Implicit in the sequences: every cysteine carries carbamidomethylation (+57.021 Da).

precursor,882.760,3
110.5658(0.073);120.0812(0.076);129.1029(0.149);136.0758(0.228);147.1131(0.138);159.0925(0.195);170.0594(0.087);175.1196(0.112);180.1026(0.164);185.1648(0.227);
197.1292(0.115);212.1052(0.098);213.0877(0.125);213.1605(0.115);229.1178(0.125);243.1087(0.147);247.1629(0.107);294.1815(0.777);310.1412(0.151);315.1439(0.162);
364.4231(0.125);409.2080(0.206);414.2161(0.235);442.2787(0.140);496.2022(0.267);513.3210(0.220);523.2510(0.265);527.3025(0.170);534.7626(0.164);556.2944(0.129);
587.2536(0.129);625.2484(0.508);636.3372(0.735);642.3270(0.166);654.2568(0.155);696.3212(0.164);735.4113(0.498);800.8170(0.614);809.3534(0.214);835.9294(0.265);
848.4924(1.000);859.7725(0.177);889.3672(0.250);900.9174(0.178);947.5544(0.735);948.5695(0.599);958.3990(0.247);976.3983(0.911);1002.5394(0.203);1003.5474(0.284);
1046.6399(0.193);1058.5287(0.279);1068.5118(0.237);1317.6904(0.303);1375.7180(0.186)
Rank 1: IYSHDGTDSPPDADEVVIVLNN[Deamidated]FK
Est. probability: 90%
Molecular formula: C117H176N28O42
Calculated mass: 2645.2497 Da
Explained intensity: 61%
Observed mass: 2645.258 Da
Order not shown by the fragments: I1-D8, P10-E15
What each peak is: {"120.08": "F immonium", "129.10": "y1-H2O", "136.08": "Y immonium", "147.11": "y1", "185.16": "int VI-CO", "213.09": "int PD", "213.16": "int VI", "229.12": "int EV", "294.18": "y2", "310.14": "int PPD", "409.21": "y3", "496.20": "int PPDAD", "523.25": "y4", "625.25": "int PPDADE", "636.34": "y5", "735.41": "y6", "800.82": "b15^2+", "835.93": "y15^2+", "848.49": "y7", "889.37": "b8", "947.55": "y8", "958.40": "b9-H2O", "976.40": "b9", "1046.64": "y9"}

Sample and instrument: The origin of the sample is Homo sapiens. Protease used: trypsin. The technique used to fragment the peptides was HCD.